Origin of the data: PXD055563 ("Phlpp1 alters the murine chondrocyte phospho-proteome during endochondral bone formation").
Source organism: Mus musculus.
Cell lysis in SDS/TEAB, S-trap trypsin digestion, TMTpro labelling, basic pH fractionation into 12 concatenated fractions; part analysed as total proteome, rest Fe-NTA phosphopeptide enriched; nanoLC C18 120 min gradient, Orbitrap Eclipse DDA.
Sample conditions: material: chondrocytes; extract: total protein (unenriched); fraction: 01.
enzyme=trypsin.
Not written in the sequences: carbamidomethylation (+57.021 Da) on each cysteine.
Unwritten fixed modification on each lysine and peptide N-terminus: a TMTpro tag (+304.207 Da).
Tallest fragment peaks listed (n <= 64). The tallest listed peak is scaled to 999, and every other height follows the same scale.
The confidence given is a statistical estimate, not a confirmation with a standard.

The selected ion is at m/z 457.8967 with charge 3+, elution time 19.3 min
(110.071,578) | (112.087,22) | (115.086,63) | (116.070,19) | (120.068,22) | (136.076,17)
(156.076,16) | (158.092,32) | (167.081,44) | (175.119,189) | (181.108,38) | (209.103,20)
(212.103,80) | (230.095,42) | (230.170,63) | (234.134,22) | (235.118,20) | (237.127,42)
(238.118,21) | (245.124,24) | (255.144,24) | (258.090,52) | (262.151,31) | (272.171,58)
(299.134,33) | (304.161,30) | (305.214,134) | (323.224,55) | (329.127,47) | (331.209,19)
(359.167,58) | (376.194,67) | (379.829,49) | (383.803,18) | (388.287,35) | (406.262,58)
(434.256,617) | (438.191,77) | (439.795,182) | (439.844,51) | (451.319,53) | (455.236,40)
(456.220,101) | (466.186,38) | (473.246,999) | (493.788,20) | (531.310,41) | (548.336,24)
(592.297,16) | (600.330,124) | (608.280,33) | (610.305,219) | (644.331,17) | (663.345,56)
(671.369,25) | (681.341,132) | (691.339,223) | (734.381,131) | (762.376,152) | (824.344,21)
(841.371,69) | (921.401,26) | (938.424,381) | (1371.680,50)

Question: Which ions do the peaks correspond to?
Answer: imm. H at 110.071 | imm. R-NH3 at 112.087 | y_1-NH3 at 158.092 | y_1 at 175.119 | int(AH-CO) at 181.108 | int(AH) at 209.103 | int(PN) at 212.103 | int(PC-CO) at 230.095 | int(HP) at 235.118 | y_4²⁺ at 237.127 | y_2-NH3 at 245.124 | int(PC) at 258.090 | y_2 at 262.151 | int(PNS) at 299.134 | intact tag at 305.214 | int(PCA) at 329.127 | y_3-NH3 at 359.167 | y_3 at 376.194 | a_1 at 406.262 | b_1 at 434.256 | y_4-H2O at 455.236 | y_4-NH3 at 456.220 | int(PCAH) at 466.186 | y_4 at 473.246 | b_2 at 531.310 | y_5-H2O at 592.297 | y_5 at 610.305 | a_3 at 663.345 | y_6 at 681.341 | b_3 at 691.339 | a_4 at 734.381 | b_4 at 762.376 | y_7-NH3 at 824.344 | y_7 at 841.371 | y_8-NH3 at 921.401 | y_8 at 938.424 | parent at 1371.680

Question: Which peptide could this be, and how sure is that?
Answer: EPCAHPNSR
Certainty: 99%
Other candidates: none in contention